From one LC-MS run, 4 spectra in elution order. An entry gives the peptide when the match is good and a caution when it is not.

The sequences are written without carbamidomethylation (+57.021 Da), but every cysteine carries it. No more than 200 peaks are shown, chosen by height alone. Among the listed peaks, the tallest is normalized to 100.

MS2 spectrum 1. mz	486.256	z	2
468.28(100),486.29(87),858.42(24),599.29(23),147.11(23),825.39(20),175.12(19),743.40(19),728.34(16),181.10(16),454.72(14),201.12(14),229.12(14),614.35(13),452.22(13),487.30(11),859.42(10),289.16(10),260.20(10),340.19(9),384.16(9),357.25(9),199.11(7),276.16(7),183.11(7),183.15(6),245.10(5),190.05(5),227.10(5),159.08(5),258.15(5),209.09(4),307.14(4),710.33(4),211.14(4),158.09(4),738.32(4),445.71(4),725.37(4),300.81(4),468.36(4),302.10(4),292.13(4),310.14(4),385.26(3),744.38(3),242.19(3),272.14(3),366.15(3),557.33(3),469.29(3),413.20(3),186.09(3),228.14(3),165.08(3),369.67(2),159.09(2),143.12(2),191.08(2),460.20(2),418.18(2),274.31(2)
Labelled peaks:
147.11 y1
276.16 y2
557.33 y5
614.35 y6
743.40 y7
858.42 y8
229.12 b2
825.39 b8
258.15 y2-H2O
468.28 y4-H2O
725.37 y7-H2O
201.12 a2
183.15 int. PL-CO
211.14 int. PL
302.10 int. DEG
340.19 int. PLE
469.29 y4-H2O isotope
859.42 y8 isotope
Putative peptide: IDEGAPLEK (90%)
Chemical formula: C42H70N10O16
Theoretical neutral mass: 970.4971 Da
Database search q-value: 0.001
Residues the ladder does not order: A5-L7

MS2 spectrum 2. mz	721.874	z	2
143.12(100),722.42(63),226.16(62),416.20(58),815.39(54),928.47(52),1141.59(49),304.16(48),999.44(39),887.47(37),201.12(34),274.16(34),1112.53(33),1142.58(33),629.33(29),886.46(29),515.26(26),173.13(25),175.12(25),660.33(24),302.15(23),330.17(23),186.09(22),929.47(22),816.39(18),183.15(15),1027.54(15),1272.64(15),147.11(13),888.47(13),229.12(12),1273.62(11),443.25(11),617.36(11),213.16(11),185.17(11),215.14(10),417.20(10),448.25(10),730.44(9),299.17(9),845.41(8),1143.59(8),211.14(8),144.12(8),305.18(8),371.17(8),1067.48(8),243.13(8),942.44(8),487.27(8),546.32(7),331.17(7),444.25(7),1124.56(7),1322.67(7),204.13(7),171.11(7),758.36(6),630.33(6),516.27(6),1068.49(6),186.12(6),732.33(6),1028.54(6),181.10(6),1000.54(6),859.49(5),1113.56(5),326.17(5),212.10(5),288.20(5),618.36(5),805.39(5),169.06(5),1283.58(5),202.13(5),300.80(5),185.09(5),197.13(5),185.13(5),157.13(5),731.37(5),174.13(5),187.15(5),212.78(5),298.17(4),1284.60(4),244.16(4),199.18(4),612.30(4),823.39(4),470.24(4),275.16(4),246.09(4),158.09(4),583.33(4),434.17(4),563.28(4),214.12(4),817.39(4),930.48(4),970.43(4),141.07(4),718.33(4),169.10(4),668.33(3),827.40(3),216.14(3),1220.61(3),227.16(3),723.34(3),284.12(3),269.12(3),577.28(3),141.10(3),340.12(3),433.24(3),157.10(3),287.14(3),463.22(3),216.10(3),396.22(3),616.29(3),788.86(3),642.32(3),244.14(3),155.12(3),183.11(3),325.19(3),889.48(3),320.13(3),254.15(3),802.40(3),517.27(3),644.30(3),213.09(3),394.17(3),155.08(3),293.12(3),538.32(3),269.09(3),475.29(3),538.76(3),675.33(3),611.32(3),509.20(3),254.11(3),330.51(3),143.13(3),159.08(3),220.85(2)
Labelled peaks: none
Putative peptide: no confident match
A peptide near this m/z would explain some peaks: VEPADRHPQCLCLSPTYELALQTGK (4+), giving y1 147.11, y2 204.13, b2 229.12, y3 305.18, b3 326.17, y4 433.24, y5 546.32, y6 617.36, b6 668.33, b7 805.39, y8 859.49

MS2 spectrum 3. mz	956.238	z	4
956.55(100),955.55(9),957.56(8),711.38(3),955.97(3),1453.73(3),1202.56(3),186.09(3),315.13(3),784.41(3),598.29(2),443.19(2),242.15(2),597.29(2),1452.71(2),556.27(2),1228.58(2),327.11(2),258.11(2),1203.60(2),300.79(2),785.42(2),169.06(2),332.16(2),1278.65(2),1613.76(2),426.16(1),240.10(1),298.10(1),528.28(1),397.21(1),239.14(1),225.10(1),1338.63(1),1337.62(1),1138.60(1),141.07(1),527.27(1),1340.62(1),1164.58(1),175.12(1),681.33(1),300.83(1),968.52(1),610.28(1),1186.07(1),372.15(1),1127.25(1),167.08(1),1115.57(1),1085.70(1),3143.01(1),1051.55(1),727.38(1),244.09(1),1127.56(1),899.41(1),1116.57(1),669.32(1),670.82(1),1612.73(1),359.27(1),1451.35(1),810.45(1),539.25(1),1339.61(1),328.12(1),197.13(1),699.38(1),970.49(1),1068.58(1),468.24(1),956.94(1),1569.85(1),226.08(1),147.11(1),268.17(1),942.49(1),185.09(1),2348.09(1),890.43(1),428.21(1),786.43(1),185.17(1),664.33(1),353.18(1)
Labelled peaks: none
Putative peptide: no confident match

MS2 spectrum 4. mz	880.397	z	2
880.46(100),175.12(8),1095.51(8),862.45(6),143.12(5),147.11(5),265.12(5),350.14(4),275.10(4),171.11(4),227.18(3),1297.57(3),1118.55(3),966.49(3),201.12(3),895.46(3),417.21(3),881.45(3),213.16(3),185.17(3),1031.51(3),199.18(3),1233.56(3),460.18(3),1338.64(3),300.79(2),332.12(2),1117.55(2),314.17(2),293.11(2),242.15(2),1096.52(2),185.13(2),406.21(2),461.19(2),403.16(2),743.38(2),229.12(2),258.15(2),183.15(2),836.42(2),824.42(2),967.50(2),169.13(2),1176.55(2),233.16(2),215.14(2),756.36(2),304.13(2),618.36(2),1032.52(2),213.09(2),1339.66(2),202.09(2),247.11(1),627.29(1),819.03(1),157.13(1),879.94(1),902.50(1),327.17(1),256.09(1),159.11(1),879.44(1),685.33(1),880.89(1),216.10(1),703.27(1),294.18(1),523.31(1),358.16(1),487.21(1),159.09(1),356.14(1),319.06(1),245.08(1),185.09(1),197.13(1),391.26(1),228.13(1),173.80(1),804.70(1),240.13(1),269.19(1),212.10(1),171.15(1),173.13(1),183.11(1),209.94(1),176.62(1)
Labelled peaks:
147.11 y1
294.18 y2
627.29 y4
1095.51 y8
1297.57 y10
293.11 b2
350.14 b3
1031.51 y8-CH4SO
275.10 b2-H2O
332.12 b3-H2O
265.12 a2
240.13 int. GIS-H2O
258.15 int. GIS
159.09 imm W
1032.52 y8-CH4SO isotope
1096.52 y8 isotope
Putative peptide: EYGISDPEEIM[Oxidation]WFK (85%) / none of these (15%)
Chemical formula: C81H114N16O26S
Theoretical neutral mass: 1758.7811 Da
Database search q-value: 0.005
Residues the ladder does not order: E1-Y2, S5-D6, P7-I10, M11-W12

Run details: The specimen is from Rattus norvegicus. The proteins underwent trypsin digestion. Acquisition: HCD on Q Exactive.